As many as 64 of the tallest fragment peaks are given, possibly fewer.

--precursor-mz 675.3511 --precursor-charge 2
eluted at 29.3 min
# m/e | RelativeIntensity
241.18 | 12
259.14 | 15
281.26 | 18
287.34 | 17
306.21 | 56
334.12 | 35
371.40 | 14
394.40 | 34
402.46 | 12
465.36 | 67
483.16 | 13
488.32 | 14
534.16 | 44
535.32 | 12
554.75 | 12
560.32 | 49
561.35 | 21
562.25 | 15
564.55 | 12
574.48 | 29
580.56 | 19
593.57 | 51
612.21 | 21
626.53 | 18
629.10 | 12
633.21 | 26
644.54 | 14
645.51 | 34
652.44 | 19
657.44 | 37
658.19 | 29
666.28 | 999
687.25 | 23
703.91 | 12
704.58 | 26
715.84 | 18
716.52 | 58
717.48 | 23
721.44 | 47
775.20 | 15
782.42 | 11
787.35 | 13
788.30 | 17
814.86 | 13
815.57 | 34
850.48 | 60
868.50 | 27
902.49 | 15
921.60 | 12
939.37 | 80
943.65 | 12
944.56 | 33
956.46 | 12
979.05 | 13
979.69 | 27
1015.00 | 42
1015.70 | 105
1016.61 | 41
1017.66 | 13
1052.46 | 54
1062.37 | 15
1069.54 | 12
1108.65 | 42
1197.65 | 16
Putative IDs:
  QLEEEQQALQK[+6.0201] - 99%
Elemental formula: C50[13C]6H94N16O22
Calculated mass: 1348.6930 Da
Precursor mass error: -4.0 ppm
Intensity explained: 56%
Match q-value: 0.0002
Species: Mus musculus
Precursor neutral mass: 1348.688 Da
Peaks accounted for: y3 (394.40), y4 (465.36), y5 (593.57), b5-NH3 (612.21), precursor-H2O^2+ (666.28), y6-NH3 (704.58), y6 (721.44), y7 (850.48), b7-NH3 (868.50), b8-NH3 (939.37), y8 (979.69), b9-NH3 (1052.46), y9 (1108.65)

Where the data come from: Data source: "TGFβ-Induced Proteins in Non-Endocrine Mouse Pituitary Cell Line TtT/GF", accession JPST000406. The analysed material came from Mus musculus. Sample details: strain: TtT/GF; material: cultured cells; silac mix: vehicle (light) and TGFβ (heavy); fraction: fraction 3. The protease used was trypsin. Instrument = LTQ Orbitrap. MS2 resolution: low (0.5 m/z tolerance).